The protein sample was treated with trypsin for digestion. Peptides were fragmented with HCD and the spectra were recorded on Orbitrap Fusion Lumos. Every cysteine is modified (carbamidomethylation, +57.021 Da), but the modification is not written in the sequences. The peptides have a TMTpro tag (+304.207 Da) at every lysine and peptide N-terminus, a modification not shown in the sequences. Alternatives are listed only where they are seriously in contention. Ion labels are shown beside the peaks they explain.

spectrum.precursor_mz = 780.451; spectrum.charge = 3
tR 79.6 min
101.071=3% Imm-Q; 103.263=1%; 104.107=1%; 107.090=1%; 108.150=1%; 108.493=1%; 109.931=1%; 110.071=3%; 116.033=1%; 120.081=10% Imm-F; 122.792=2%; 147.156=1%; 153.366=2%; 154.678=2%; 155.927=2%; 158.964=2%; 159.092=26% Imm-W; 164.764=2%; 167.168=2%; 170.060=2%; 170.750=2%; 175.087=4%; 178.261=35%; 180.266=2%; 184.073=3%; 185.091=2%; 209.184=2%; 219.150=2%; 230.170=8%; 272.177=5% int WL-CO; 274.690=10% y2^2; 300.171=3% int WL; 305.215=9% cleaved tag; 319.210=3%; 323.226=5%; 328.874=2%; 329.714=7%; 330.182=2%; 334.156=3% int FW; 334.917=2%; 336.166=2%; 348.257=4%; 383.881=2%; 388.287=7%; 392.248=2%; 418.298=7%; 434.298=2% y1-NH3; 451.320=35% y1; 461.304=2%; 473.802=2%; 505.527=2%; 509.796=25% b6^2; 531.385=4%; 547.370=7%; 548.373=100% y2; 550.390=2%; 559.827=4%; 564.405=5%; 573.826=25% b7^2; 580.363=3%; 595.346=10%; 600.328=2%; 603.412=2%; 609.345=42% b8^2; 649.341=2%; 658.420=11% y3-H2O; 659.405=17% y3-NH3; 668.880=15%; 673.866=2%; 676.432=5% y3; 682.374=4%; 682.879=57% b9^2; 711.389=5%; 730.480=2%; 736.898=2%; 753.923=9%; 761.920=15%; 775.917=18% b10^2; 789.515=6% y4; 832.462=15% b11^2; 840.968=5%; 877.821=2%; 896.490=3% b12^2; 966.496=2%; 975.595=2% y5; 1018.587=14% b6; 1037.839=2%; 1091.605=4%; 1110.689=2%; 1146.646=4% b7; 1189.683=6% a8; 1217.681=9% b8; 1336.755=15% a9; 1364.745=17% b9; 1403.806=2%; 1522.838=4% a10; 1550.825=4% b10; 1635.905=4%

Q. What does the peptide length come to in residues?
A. A total of 14 residues.

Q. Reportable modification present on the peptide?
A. Nope.

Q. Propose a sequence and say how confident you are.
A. RLSLEDQAFWLQPK
Match confidence: high

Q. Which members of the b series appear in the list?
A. b6, b7, b8, b9, b10, b11 and b12.

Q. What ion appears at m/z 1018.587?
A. m/z 1018.587 is identified as b6, representing the first 6 residues (RLSLED), charge 1+.